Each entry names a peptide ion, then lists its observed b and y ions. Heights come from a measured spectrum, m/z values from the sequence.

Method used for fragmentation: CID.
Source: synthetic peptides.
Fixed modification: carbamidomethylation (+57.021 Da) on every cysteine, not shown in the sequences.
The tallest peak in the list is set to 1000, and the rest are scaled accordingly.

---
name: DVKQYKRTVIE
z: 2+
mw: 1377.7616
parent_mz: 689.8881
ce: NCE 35
peakList:
  - [261.145, 30, "y(2)"]
  - [343.198, 20, "b(3)"]
  - [454.764, 40, "y(7)(2+)"]
  - [471.256, 70, "b(4)"]
  - [510.285, 70, "b(8)(2+)"]
  - [518.793, 40, "y(8)(2+)"]
  - [559.819, 480, "b(9)(2+)"]
  - [582.840, 380, "y(9)(2+)"]
  - [616.362, 1000, "b(10)(2+)"]
  - [617.362, 230, "y(5)"]
  - [632.375, 750, "y(10)(2+)"]
  - [634.320, 40, "b(5)"]
  - [745.457, 140, "y(6)"]
  - [762.414, 40, "b(6)"]
  - [908.520, 300, "y(7)"]
  - [918.516, 40, "b(7)"]
  - [1019.563, 90, "b(8)"]
  - [1036.579, 250, "y(8)"]
  - [1118.632, 50, "b(9)"]
  - [1164.674, 20, "y(9)"]

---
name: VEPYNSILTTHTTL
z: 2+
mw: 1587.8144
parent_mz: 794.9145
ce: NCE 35
peakList:
  - [471.256, 20, "y(4)"]
  - [572.304, 20, "y(5)"]
  - [673.352, 90, "y(6)"]
  - [678.843, 10, "b(12)(2+)"]
  - [680.859, 1000, "y(12)(2+)"]
  - [729.367, 90, "b(13)(2+)"]
  - [745.380, 10, "y(13)(2+)"]
  - [786.436, 70, "y(7)"]
  - [899.520, 30, "y(8)"]
  - [916.477, 40, "b(8)"]
  - [986.552, 20, "y(9)"]
  - [1100.595, 30, "y(10)"]
  - [1360.711, 80, "y(12)"]

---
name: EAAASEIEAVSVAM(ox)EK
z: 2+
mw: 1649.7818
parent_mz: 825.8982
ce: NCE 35
peakList:
  - [276.155, 10, "y(2)"]
  - [343.161, 10, "b(4)"]
  - [423.191, 190, "y(3)"]
  - [430.193, 70, "b(5)"]
  - [494.228, 320, "y(4)"]
  - [559.236, 50, "b(6)"]
  - [593.296, 180, "y(5)"]
  - [654.821, 30, "y(12)(2+)"]
  - [672.320, 130, "b(7)"]
  - [680.328, 1000, "y(6)"]
  - [725.858, 30, "y(14)(2+)"]
  - [779.397, 280, "y(7)"]
  - [801.362, 110, "b(8)"]
  - [850.434, 270, "y(8)"]
  - [872.400, 150, "b(9)"]
  - [971.468, 400, "b(10)"]
  - [979.477, 390, "y(9)"]
  - [1058.500, 90, "b(11)"]
  - [1092.561, 220, "y(10)"]
  - [1157.568, 40, "b(12)"]
  - [1221.603, 90, "y(11)"]
  - [1228.606, 120, "b(13)"]
  - [1308.635, 120, "y(12)"]
  - [1375.641, 30, "b(14)"]
  - [1379.672, 30, "y(13)"]
  - [1504.684, 10, "b(15)"]

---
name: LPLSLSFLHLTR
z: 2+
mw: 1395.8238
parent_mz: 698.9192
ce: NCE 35
peakList:
  - [211.144, 40, "b(2)"]
  - [276.167, 60, "y(2)"]
  - [324.228, 40, "b(3)"]
  - [389.251, 120, "y(3)"]
  - [393.735, 40, "y(6)(2+)"]
  - [411.260, 160, "b(4)"]
  - [437.251, 30, "y(7)(2+)"]
  - [493.793, 20, "y(8)(2+)"]
  - [504.797, 20, "b(9)(2+)"]
  - [524.344, 110, "b(5)"]
  - [526.310, 360, "y(4)"]
  - [537.309, 110, "y(9)(2+)"]
  - [561.340, 10, "b(10)(2+)"]
  - [593.851, 150, "y(10)(2+)"]
  - [611.376, 60, "b(6)"]
  - [639.394, 220, "y(5)"]
  - [642.377, 1000, "y(11)(2+)"]
  - [758.445, 70, "b(7)"]
  - [786.462, 260, "y(6)"]
  - [871.529, 60, "b(8)"]
  - [873.494, 660, "y(7)"]
  - [986.578, 160, "y(8)"]
  - [1008.588, 130, "b(9)"]
  - [1073.610, 280, "y(9)"]
  - [1121.672, 90, "b(10)"]
  - [1186.694, 140, "y(10)"]
  - [1222.719, 60, "b(11)"]
  - [1283.747, 10, "y(11)"]

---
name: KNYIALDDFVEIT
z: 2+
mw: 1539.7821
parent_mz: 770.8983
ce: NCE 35
peakList:
  - [233.150, 30, "y(2)"]
  - [243.145, 20, "b(2)"]
  - [362.192, 40, "y(3)"]
  - [406.208, 20, "b(3)"]
  - [461.261, 20, "y(4)"]
  - [519.293, 140, "b(4)"]
  - [540.772, 20, "b(9)(2+)"]
  - [590.330, 180, "b(5)"]
  - [608.329, 20, "y(5)"]
  - [654.827, 1000, "b(11)(2+)"]
  - [703.414, 310, "b(6)"]
  - [711.369, 930, "b(12)(2+)"]
  - [723.356, 20, "y(6)"]
  - [818.441, 90, "b(7)"]
  - [838.383, 80, "y(7)"]
  - [933.468, 50, "b(8)"]
  - [951.467, 70, "y(8)"]
  - [1022.504, 120, "y(9)"]
  - [1080.536, 70, "b(9)"]
  - [1135.588, 20, "y(10)"]
  - [1179.604, 250, "b(10)"]
  - [1308.647, 500, "b(11)"]
  - [1421.731, 10, "b(12)"]

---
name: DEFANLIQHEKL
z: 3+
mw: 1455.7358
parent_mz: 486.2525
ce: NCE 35
peakList:
  - [245.077, 120, "b(2)"]
  - [384.224, 20, "y(6)(2+)"]
  - [392.145, 20, "b(3)"]
  - [440.766, 10, "y(7)(2+)"]
  - [497.788, 40, "y(8)(2+)"]
  - [533.306, 140, "y(9)(2+)"]
  - [606.840, 1000, "y(10)(2+)"]

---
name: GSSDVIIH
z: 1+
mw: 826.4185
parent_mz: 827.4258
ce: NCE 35
peakList:
  - [269.161, 320, "y(2)"]
  - [347.120, 60, "b(4)"]
  - [382.245, 250, "y(3)"]
  - [446.188, 200, "b(5)"]
  - [481.313, 220, "y(4)"]
  - [559.272, 1000, "b(6)"]
  - [596.340, 60, "y(5)"]
  - [672.356, 960, "b(7)"]
  - [683.372, 90, "y(6)"]
  - [770.404, 10, "y(7)"]

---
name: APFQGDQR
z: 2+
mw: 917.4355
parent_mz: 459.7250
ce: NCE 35
peakList:
  - [169.097, 50, "b(2)"]
  - [175.119, 10, "y(1)"]
  - [302.146, 10, "y(5)(2+)"]
  - [303.178, 1000, "y(2)"]
  - [316.166, 60, "b(3)"]
  - [375.680, 200, "y(6)(2+)"]
  - [418.204, 20, "y(3)"]
  - [424.206, 530, "y(7)(2+)"]
  - [444.224, 80, "b(4)"]
  - [475.226, 230, "y(4)"]
  - [603.284, 160, "y(5)"]
  - [616.273, 790, "b(6)"]
  - [750.353, 180, "y(6)"]

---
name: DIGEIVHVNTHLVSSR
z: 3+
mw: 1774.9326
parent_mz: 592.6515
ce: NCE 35
peakList:
  - [229.118, 30, "b(2)"]
  - [286.140, 10, "b(3)"]
  - [349.183, 20, "y(3)"]
  - [415.182, 40, "b(4)"]
  - [448.251, 50, "y(4)"]
  - [457.246, 10, "y(8)(2+)"]
  - [506.780, 40, "y(9)(2+)"]
  - [528.266, 170, "b(5)"]
  - [561.336, 50, "y(5)"]
  - [575.310, 170, "y(10)(2+)"]
  - [608.309, 30, "b(11)(2+)"]
  - [624.844, 200, "y(11)(2+)"]
  - [627.335, 20, "b(6)"]
  - [664.852, 40, "b(12)(2+)"]
  - [681.386, 190, "y(12)(2+)"]
  - [698.394, 10, "y(6)"]
  - [714.386, 20, "b(13)(2+)"]
  - [745.907, 70, "y(13)(2+)"]
  - [764.394, 20, "b(7)"]
  - [774.418, 1000, "y(14)(2+)"]
  - [801.418, 50, "b(15)(2+)"]
  - [913.485, 20, "y(8)"]
  - [1012.553, 20, "y(9)"]

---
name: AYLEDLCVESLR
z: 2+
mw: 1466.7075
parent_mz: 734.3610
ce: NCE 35
peakList:
  - [235.108, 150, "b(2)"]
  - [288.203, 80, "y(2)"]
  - [348.192, 160, "b(3)"]
  - [375.235, 500, "y(3)"]
  - [477.234, 150, "b(4)"]
  - [504.278, 700, "y(4)"]
  - [560.769, 30, "y(9)(2+)"]
  - [592.261, 160, "b(5)"]
  - [603.346, 390, "y(5)"]
  - [617.311, 940, "y(10)(2+)"]
  - [698.842, 70, "y(11)(2+)"]
  - [705.345, 470, "b(6)"]
  - [763.377, 1000, "y(6)"]
  - [865.376, 180, "b(7)"]
  - [876.461, 400, "y(7)"]
  - [964.444, 390, "b(8)"]
  - [991.488, 830, "y(8)"]
  - [1093.487, 420, "b(9)"]
  - [1120.530, 750, "y(9)"]
  - [1180.519, 90, "b(10)"]
  - [1233.614, 290, "y(10)"]
  - [1293.603, 70, "b(11)"]

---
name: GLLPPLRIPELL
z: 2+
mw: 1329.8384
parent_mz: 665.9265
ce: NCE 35
peakList:
  - [284.197, 30, "b(3)"]
  - [471.281, 80, "y(4)"]
  - [524.332, 1000, "y(9)(2+)"]
  - [543.837, 30, "b(10)(2+)"]
  - [580.874, 100, "y(10)(2+)"]
  - [584.365, 20, "y(5)"]
  - [591.386, 30, "b(6)"]
  - [600.379, 190, "b(11)(2+)"]
  - [637.416, 30, "y(11)(2+)"]
  - [740.466, 20, "y(6)"]
  - [747.488, 20, "b(7)"]
  - [860.572, 90, "b(8)"]
  - [950.603, 30, "y(8)"]
  - [1047.656, 120, "y(9)"]
  - [1086.667, 30, "b(10)"]

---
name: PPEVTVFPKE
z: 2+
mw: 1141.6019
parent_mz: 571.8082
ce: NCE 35
peakList:
  - [195.113, 30, "b(2)"]
  - [276.155, 110, "y(2)"]
  - [324.155, 110, "b(3)"]
  - [373.208, 640, "y(3)"]
  - [423.224, 170, "b(4)"]
  - [474.755, 20, "y(8)(2+)"]
  - [498.282, 120, "b(9)(2+)"]
  - [520.277, 160, "y(4)"]
  - [523.282, 370, "y(9)(2+)"]
  - [524.271, 70, "b(5)"]
  - [619.345, 30, "y(5)"]
  - [623.340, 210, "b(6)"]
  - [720.393, 60, "y(6)"]
  - [770.408, 1000, "b(7)"]
  - [819.461, 60, "y(7)"]
  - [867.461, 50, "b(8)"]
  - [948.504, 40, "y(8)"]
  - [995.556, 60, "b(9)"]
  - [1045.556, 90, "y(9)"]

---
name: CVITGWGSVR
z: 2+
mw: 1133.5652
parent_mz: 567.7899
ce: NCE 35
peakList:
  - [175.119, 10, "y(1)"]
  - [260.106, 390, "b(2)"]
  - [274.187, 30, "y(2)"]
  - [361.219, 80, "y(3)"]
  - [373.190, 280, "b(3)"]
  - [418.241, 260, "y(4)"]
  - [438.240, 40, "y(8)(2+)"]
  - [474.238, 150, "b(4)"]
  - [487.775, 280, "y(9)(2+)"]
  - [531.260, 80, "b(5)"]
  - [604.320, 170, "y(5)"]
  - [661.342, 420, "y(6)"]
  - [717.339, 120, "b(6)"]
  - [762.389, 790, "y(7)"]
  - [774.360, 40, "b(7)"]
  - [861.392, 20, "b(8)"]
  - [875.473, 1000, "y(8)"]
  - [960.461, 20, "b(9)"]
  - [974.542, 20, "y(9)"]

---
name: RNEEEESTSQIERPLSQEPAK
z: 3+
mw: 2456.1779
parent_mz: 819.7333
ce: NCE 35
peakList:
  - [315.203, 160, "y(3)"]
  - [400.194, 30, "b(3)"]
  - [444.245, 20, "y(4)"]
  - [513.291, 70, "y(9)(2+)"]
  - [529.237, 40, "b(4)"]
  - [572.304, 10, "y(5)"]
  - [595.750, 20, "b(10)(2+)"]
  - [634.354, 10, "y(11)(2+)"]
  - [652.292, 20, "b(11)(2+)"]
  - [658.279, 50, "b(5)"]
  - [659.336, 40, "y(6)"]
  - [698.383, 10, "y(12)(2+)"]
  - [741.899, 20, "y(13)(2+)"]
  - [772.420, 20, "y(7)"]
  - [787.322, 80, "b(6)"]
  - [792.423, 20, "y(14)(2+)"]
  - [794.864, 160, "b(13)(2+)"]
  - [835.939, 20, "y(15)(2+)"]
  - [869.473, 80, "y(8)"]
  - [874.354, 20, "b(7)"]
  - [899.932, 90, "b(15)(2+)"]
  - [900.460, 30, "y(16)(2+)"]
  - [943.448, 40, "b(16)(2+)"]
  - [964.982, 30, "y(17)(2+)"]
  - [975.401, 30, "b(8)"]
  - [1007.477, 160, "b(17)(2+)"]
  - [1025.574, 20, "y(9)"]
  - [1029.503, 40, "y(18)(2+)"]
  - [1062.433, 20, "b(9)"]
  - [1071.999, 1000, "b(18)(2+)"]
  - [1120.525, 20, "b(19)(2+)"]
  - [1151.046, 30, "y(20)(2+)"]
  - [1154.616, 20, "y(10)"]
  - [1156.043, 130, "b(20)(2+)"]
  - [1190.492, 30, "b(10)"]
  - [1267.700, 10, "y(11)"]
  - [1395.759, 10, "y(12)"]
  - [1432.619, 40, "b(12)"]